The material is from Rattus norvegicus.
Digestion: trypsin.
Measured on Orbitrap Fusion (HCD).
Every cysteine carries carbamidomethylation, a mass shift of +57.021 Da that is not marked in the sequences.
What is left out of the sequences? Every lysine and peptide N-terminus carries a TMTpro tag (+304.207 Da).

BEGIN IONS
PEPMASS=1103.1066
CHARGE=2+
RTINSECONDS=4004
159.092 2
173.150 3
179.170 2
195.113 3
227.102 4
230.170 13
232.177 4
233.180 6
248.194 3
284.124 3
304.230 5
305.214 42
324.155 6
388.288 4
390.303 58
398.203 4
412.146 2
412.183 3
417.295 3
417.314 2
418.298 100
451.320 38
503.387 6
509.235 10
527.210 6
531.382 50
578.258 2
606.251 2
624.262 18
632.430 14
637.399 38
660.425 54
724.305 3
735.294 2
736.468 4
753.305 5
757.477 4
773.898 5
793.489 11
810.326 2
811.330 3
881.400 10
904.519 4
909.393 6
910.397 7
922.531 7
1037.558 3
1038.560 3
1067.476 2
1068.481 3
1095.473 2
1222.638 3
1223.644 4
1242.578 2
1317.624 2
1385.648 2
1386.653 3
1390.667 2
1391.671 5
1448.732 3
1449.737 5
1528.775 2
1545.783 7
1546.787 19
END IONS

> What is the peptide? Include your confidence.
ILEPPEGQDEGVWK
P(correct): 0.99
Not ruled out: none close

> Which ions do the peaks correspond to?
{"159.092": "imm W", "195.113": "internal PP", "227.102": "internal EP", "284.124": "internal PEG", "305.214": "tag ion", "324.155": "internal EPP", "390.303": "a1", "412.183": "internal PEGQ", "418.298": "b1", "451.320": "y1", "503.387": "a2", "509.235": "internal PPEGQ", "527.210": "internal PEGQD", "531.382": "b2", "624.262": "internal PPEGQD", "632.430": "a3", "637.399": "y2", "660.425": "b3", "736.468": "y3", "757.477": "b4", "793.489": "y4", "904.519": "y5-H2O", "922.531": "y5", "1037.558": "y6", "1038.560": "y6 iso1", "1222.638": "y8", "1448.732": "y10", "1545.783": "y11"}